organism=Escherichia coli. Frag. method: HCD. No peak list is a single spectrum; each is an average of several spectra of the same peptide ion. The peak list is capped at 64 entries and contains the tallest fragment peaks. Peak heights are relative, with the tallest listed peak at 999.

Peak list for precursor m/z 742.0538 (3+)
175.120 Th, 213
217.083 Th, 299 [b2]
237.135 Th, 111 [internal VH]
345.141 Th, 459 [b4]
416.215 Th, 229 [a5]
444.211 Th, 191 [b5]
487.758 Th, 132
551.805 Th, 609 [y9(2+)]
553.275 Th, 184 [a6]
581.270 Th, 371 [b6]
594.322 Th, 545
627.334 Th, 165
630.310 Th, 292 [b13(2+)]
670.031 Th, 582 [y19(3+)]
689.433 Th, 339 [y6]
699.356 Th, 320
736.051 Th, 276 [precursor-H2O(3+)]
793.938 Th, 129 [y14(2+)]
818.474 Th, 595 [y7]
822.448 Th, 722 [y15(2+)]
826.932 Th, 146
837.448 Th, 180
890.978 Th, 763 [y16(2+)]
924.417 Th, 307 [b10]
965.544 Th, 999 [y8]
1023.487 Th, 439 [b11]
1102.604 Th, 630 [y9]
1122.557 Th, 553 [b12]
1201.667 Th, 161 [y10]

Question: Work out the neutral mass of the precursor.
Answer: Neutral mass: 2223.140 Da; formula: (m/z − 1.00728) × 3.

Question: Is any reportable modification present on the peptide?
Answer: The answer is no.

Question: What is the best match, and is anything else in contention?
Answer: TDAGVHGTGQVVHFETTALRK, 99%